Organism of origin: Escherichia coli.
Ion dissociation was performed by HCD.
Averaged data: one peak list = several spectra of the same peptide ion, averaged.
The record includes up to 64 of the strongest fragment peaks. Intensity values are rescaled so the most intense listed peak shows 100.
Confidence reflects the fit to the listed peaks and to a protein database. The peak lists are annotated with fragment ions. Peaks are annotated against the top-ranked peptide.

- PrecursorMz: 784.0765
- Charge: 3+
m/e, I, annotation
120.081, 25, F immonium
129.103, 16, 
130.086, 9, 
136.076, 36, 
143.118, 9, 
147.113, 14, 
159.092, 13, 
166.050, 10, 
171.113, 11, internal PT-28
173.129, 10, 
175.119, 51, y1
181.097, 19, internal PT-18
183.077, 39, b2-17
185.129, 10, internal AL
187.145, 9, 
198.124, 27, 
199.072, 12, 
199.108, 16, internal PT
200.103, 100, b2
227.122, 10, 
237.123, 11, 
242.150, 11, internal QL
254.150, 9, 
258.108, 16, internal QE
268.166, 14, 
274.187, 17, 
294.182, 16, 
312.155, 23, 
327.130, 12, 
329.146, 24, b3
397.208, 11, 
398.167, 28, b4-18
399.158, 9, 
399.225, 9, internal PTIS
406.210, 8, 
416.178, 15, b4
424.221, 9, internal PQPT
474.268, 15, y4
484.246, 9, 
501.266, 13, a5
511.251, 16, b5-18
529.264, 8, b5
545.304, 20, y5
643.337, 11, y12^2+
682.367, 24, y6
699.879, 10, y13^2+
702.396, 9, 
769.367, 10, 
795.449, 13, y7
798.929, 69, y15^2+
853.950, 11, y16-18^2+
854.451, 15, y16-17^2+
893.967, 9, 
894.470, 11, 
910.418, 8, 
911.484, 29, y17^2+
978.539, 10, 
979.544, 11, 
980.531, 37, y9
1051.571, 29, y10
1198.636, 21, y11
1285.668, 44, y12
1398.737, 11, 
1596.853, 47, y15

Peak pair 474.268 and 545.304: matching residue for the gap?
Difference 71.036, in line with alanine (A) (residue mass 71.037).

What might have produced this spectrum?
AQESLPQPTISFAGQLHAALDR (99%)

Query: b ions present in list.
b2, b3, b4 and b5.

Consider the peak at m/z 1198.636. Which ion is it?
m/z 1198.636 = y11; the last 11 residues (FAGQLHAALDR), charge 1+.

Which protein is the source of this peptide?
Flagellar hook-basal body complex protein FliE (fliE, P0A8T5), residues 23 to 44.

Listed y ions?
y1, y4, y5, y6, y7, y9, y10, y11, y12, y13, y15 and y17.